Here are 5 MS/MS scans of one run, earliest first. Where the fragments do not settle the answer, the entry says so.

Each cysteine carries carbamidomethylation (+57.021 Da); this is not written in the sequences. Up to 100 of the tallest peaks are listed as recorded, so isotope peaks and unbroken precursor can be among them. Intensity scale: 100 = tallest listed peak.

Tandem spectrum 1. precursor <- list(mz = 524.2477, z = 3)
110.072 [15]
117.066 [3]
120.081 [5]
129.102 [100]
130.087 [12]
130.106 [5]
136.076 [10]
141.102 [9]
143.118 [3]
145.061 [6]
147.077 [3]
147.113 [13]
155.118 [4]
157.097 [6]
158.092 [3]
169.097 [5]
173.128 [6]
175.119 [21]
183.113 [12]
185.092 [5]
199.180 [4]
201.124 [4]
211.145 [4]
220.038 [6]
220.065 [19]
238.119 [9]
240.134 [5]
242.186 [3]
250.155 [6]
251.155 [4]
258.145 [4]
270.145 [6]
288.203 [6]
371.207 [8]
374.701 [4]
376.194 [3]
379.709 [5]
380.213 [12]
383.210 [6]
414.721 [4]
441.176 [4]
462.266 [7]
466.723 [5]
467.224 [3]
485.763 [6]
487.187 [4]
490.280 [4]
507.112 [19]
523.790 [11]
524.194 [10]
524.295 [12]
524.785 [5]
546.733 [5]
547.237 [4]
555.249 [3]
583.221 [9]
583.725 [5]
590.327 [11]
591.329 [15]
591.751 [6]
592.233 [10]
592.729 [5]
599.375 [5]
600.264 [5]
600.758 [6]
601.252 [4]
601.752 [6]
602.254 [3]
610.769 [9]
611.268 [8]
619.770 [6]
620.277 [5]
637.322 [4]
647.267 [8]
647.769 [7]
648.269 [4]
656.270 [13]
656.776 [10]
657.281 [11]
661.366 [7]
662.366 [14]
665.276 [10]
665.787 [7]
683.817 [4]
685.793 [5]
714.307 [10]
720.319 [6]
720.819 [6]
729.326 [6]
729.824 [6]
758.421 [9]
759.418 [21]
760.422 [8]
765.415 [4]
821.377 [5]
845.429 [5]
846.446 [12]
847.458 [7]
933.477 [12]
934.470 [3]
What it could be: {"LKECCDKPLLEK + a calcium ion in place of two protons (+37.947 Da) (site open)": "40%"}
Peaks accounted for:
129.10 y1-H2O
130.09 y1-NH3
130.11 y1-H2O iso1
147.11 y1
242.19 b2
258.15 y2-H2O
591.75 b9(2+)
599.38 y5
600.76 y9(2+)
656.27 y10-H2O(2+)
656.78 y10-H2O(2+) iso1
657.28 y10-H2O(2+) iso2
665.28 y10(2+)
720.32 y11-H2O(2+)
720.82 y11-NH3(2+)
729.33 y11(2+)
729.82 y11(2+) iso1

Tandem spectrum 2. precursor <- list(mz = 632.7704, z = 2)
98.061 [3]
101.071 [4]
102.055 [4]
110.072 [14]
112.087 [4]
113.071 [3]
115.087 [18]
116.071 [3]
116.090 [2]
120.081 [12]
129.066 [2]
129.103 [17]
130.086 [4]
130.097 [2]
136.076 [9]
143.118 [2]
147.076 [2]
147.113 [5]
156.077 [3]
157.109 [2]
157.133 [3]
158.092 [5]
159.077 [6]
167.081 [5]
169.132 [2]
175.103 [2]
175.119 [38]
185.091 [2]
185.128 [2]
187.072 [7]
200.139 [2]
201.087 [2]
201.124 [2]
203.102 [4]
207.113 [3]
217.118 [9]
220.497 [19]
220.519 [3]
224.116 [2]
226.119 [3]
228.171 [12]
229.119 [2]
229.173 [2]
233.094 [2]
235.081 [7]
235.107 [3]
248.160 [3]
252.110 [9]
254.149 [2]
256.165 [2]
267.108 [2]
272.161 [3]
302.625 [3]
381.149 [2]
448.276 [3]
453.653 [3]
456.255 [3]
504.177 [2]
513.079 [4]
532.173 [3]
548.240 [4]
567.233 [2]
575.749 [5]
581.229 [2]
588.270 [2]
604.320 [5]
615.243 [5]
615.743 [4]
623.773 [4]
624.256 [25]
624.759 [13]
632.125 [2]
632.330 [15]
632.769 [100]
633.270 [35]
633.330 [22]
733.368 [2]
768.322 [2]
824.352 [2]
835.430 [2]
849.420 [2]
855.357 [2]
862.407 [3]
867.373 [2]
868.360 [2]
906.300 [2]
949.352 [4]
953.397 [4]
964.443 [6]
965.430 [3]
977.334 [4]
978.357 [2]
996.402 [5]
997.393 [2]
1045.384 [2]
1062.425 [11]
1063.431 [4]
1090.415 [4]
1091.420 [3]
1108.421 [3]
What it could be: {"NHEEEMNALR, carrying a sodium ion in place of a proton (+21.982 Da) at an undetermined site": "90%"}
Peaks accounted for:
102.06 imm(E)
110.07 imm(H)
112.09 imm(R-NH3)
157.11 y1-H2O
158.09 y1-NH3
175.12 y1
224.12 a2
235.08 b2-NH3
252.11 b2
381.15 b3
453.65 b7(2+)
456.26 y4-NH3
504.18 a4
532.17 b4
567.23 y9-NH3(2+)
575.75 y9(2+)
604.32 y5
624.26 parent-NH3(2+)
624.76 parent-NH3(2+) iso1
632.77 parent(2+)
633.27 parent(2+) iso1
733.37 y6
906.30 b7
977.33 b8
996.40 y8-NH3
1062.43 a9
1063.43 a9 iso1
1090.42 b9
1091.42 b9 iso1

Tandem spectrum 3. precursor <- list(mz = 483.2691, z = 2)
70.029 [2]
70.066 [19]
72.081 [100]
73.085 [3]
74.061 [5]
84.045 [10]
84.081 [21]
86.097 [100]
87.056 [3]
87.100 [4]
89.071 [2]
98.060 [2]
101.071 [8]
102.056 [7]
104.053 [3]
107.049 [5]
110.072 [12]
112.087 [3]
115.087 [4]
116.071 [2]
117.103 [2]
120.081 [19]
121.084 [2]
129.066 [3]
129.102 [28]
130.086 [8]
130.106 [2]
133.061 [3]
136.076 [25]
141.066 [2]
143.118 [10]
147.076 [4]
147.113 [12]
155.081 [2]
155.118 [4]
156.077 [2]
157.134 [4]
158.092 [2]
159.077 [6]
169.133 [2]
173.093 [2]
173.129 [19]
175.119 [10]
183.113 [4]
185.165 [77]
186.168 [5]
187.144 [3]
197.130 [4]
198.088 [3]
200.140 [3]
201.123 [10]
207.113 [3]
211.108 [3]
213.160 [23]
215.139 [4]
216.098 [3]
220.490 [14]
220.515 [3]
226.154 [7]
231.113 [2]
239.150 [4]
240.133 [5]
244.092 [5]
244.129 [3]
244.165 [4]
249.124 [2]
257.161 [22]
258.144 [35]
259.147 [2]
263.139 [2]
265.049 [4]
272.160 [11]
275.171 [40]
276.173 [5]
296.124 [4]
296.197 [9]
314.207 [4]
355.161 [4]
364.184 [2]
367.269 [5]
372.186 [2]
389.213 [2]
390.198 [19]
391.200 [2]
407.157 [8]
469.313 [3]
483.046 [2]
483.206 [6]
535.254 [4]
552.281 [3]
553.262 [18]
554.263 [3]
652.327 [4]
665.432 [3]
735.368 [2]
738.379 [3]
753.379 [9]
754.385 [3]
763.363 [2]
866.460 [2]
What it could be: {"VLTVYN[Deamidated]QK": "99%"}
PTMs: deamidation on N6 | Error: +0.7 ppm
Peaks accounted for:
72.08 imm(V)
73.09 imm(V) iso1
74.06 imm(T)
84.05 imm(Q-NH3)
84.08 imm(K-NH3)
86.10 imm(L/I)
87.10 imm(L/I) iso1
101.07 imm(Q)
129.10 y1-H2O
130.09 y1-NH3
130.11 y1-H2O iso1
136.08 imm(Y)
147.11 y1
173.13 internal TV-CO
183.11 internal TV-H2O
185.17 a2
186.17 a2 iso1
187.14 internal LT-CO
197.13 internal LT-H2O
201.12 internal TV
213.16 b2
215.14 internal LT
216.10 internal N[Deamidated]Q-CO
244.09 internal N[Deamidated]Q
257.16 y2-H2O
258.14 y2-NH3
259.15 y2-NH3 iso1
263.14 internal VY
275.17 y2
276.17 y2 iso1
296.20 b3-H2O
314.21 b3
364.18 internal TVY
372.19 y3-H2O
390.20 y3
391.20 y3 iso1
407.16 internal YN[Deamidated]Q
535.25 y4-H2O
553.26 y4
554.26 y4 iso1
652.33 y5
735.37 y6-H2O
753.38 y6
754.39 y6 iso1
866.46 y7

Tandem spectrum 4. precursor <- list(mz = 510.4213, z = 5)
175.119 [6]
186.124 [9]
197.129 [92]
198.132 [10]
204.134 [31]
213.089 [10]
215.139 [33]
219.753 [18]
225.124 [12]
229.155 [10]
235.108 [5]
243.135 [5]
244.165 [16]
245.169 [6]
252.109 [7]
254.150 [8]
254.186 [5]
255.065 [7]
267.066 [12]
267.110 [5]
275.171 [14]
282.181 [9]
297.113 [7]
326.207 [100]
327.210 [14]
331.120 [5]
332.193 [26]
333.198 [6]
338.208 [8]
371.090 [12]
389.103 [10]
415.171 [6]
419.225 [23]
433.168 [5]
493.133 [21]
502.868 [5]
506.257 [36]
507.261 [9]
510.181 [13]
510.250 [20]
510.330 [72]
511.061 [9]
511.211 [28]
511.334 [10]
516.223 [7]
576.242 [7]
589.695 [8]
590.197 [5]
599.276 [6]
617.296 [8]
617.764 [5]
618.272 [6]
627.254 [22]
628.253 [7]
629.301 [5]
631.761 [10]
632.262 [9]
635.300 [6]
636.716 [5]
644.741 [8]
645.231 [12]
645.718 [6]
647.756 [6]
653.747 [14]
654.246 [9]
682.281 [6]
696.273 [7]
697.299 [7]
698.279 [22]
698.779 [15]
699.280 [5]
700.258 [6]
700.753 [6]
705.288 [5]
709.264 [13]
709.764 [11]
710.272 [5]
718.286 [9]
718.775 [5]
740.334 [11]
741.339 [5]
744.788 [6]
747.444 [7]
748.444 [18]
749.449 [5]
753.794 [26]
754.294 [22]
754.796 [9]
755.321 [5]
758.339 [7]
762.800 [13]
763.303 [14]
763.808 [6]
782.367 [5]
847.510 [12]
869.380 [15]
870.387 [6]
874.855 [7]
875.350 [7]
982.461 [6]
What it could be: {"EIETYHNLLEGGQEDFESSGAGK with a potassium ion in place of a proton (+37.956 Da) (unlocalised)": "90%"}
Species: Homo sapiens
Peaks accounted for:
186.12 y2-H2O
204.13 y2
215.14 a2
225.12 b2-H2O
243.14 b2
275.17 y3
332.19 y4
333.20 y4 iso1
415.17 internal YHN
419.23 y5
506.26 y6
507.26 y6 iso1
516.22 internal TYHN
618.27 b5-H2O
635.30 y7
644.74 y13-H2O(2+)
653.75 y13(2+)
654.25 y13(2+) iso1
709.26 y14-H2O(2+)
709.76 y14-H2O(2+) iso1
710.27 y14-H2O(2+) iso2
782.37 y8
869.38 b7-H2O
870.39 b7-H2O iso1
874.86 b15-H2O(2+)
875.35 b15-H2O(2+) iso1
982.46 b8-H2O

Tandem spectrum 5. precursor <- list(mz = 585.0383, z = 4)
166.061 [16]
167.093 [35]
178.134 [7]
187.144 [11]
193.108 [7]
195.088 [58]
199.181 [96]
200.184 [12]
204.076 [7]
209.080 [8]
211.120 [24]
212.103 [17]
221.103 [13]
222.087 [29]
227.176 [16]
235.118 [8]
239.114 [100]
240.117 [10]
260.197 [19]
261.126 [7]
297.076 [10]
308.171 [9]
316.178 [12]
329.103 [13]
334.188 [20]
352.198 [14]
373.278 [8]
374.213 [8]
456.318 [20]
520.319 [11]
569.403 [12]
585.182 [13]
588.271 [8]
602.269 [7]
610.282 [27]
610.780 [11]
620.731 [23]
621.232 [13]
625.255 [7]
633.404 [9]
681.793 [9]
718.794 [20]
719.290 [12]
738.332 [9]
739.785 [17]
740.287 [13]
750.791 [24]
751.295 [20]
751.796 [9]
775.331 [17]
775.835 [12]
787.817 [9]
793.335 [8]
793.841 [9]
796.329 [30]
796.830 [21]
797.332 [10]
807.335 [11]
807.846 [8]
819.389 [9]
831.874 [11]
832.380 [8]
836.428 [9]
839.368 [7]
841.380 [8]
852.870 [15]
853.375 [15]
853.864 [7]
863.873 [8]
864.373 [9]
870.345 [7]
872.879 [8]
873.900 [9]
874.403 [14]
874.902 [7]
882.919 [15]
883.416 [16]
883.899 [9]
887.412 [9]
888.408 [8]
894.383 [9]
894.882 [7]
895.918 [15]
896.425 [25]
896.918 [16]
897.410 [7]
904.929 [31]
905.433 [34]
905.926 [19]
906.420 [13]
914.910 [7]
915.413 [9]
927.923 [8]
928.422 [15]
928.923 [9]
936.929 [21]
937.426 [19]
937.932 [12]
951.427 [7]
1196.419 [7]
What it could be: {"IITHPNFNGNTLDNDIM[Oxidation]LIK with a potassium ion in place of a proton (+37.956 Da) (unlocalised)": "40%"}
Peaks accounted for:
187.14 y3(2+)
199.18 a2
200.18 a2 iso1
227.18 b2
260.20 y2
373.28 y3
456.32 y4-CH4SO
520.32 y4
569.40 y5-CH4SO
633.40 y5
836.43 y7-CH4SO
852.87 b15(2+)
853.38 b15(2+) iso1
904.93 y16-CH4SO(2+)
905.43 y16-CH4SO(2+) iso1
927.92 y16-H2O(2+)
928.42 y16-NH3(2+)
928.92 y16-NH3(2+) iso1
936.93 y16(2+)
937.43 y16(2+) iso1
937.93 y16(2+) iso2

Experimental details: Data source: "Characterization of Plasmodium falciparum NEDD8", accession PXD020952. The sample was sourced from Plasmodium falciparum D10. Saponin-isolated asynchronous erythrocytic parasites lysed; anti-HA immunoprecipitation with protein A/G magnetic beads; eluate briefly run into SDS-PAGE, in-gel trypsin digestion, C18 ZipTip desalting; LC-MS/MS on Q Exactive HF with HCD. Experimental condition: strain: D10; material: asexual erythrocytic stage parasites (saponin-isolated); genotype: expressing HA-tagged PfNEDD8; treatment: anti-HA immunoprecipitation; medium: RPMI1640-albumax in human erythrocytes; time: asynchronous culture; extract: anti-HA immunoprecipitate, in-gel trypsin digest. Enzyme: trypsin. Note that the data were acquired on Q Exactive HF with HCD fragmentation.